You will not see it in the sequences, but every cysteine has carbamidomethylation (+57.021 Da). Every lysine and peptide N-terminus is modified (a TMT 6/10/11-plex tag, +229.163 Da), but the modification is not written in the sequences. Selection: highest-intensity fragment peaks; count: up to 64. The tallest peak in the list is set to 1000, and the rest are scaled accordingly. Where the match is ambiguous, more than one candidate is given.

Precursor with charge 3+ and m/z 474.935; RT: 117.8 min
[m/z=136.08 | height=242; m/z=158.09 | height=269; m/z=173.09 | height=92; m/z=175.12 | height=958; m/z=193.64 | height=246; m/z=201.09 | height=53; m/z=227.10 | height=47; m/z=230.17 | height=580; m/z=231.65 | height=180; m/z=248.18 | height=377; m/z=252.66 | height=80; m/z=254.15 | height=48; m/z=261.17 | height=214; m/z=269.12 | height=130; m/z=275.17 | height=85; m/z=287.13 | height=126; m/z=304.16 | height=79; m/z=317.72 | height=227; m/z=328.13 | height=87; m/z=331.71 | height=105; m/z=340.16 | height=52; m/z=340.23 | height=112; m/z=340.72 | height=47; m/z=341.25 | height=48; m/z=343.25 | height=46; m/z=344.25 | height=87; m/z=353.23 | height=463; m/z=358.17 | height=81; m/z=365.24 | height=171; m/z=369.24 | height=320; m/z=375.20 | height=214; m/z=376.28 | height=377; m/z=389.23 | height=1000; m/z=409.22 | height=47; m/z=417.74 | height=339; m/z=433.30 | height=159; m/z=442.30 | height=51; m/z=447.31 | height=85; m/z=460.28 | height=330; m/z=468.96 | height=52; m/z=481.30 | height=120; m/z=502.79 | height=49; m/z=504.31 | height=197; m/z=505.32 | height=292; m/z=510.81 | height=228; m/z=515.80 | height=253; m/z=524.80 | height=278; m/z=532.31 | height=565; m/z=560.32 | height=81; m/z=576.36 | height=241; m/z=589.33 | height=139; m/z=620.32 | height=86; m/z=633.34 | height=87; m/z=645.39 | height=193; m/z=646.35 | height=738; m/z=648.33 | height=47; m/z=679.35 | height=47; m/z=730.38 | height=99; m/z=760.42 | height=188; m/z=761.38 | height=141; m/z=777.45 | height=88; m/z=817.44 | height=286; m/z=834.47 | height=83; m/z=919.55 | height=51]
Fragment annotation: 136.08 -> Imm-Y; 158.09 -> y1-NH3; 173.09 -> int. TA; 175.12 -> y1; 193.64 -> b1^2; 201.09 -> int. AE; 230.17 -> intact tag; 275.17 -> b2^2; 287.13 -> y2-NH3; 304.16 -> y2; 331.71 -> b3^2; 358.17 -> y3-NH3; 375.20 -> y3; 389.23 -> b4^2; 409.22 -> b5-NH3^2; 417.74 -> b5^2; 515.80 -> b7-H2O^2; 524.80 -> b7^2; 532.31 -> b2-NH3; 560.32 -> b8^2; 589.33 -> y5; 645.39 -> b3-NH3; 646.35 -> y6; 760.42 -> b4-NH3; 761.38 -> y7; 777.45 -> b4; 817.44 -> b5-NH3; 834.47 -> b5
Ranked matches: {"RYLDGLTAER": "very high, 99%"}
PTMs: only the fixed ones
Calculated monoisotopic mass: 1421.7830 Da
Backbone bonds with an ion: 8 of 9
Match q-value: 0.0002
Organism: Homo sapiens
Precursor neutral mass: 1421.783 Da
Stretches of unproven order: L6-T7

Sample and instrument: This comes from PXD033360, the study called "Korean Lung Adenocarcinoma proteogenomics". Organism of origin: Homo sapiens. Experimental condition: material: lung tissue; clinical group: never-smoker lung adenocarcinoma without EGFR or ALK alteration; extract: tryptic peptides, high-pH reversed-phase fraction, global proteome; fraction: 17. The protease used was trypsin. Acquisition details: instrument Q Exactive, fragmentation HCD.